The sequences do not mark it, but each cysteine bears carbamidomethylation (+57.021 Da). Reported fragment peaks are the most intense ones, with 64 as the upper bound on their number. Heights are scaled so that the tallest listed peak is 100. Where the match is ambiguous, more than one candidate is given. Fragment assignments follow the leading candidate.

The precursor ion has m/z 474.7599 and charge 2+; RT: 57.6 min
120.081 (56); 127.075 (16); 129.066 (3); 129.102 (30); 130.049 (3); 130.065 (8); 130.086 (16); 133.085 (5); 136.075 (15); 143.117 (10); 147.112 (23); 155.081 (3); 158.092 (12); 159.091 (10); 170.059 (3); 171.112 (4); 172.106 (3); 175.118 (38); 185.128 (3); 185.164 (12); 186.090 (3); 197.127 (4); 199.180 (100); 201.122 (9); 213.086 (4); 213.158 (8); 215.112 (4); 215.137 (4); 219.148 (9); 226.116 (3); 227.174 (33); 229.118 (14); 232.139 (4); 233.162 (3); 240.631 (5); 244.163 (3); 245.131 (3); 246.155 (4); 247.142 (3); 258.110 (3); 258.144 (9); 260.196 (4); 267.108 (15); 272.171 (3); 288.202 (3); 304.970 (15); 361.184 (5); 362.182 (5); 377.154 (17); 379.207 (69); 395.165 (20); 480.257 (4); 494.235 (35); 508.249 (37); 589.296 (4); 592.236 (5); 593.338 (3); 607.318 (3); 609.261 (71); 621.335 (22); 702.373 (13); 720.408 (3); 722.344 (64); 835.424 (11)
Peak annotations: 175.118 is y1 | 232.139 is y2 | 379.207 is y3 | 494.235 is y4 | 609.261 is y5 | 722.344 is y6 | 835.424 is y7 | 227.174 is b2 | 158.092 is y1-NH3 | 215.112 is y2-NH3 | 362.182 is y3-NH3 | 592.236 is y5-NH3 | 199.180 is a2 | 201.122 is internal-IN[+0.9840]-CO | 229.118 is internal-IN[+0.9840] | 120.081 is immonium F
Best hit: LLIN[+0.9840]DFGR
Est. probability: 99%
Precursor error: -2.5 ppm
Matched intensity: 57%
Bonds covered: 7 of 7
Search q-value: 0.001
Source protein: Histone RNA hairpin-binding protein (Slbp, P97440)
Position in protein: 99-106
Protein's organism: Mus musculus
Neutral mass: 947.505 Da
Order not fixed by the main ion series: none

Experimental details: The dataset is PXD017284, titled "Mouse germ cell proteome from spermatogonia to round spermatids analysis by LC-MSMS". Organism: Mus musculus. Digest: trypsin. MS instrument: Q Exactive HF | fragmentation: HCD.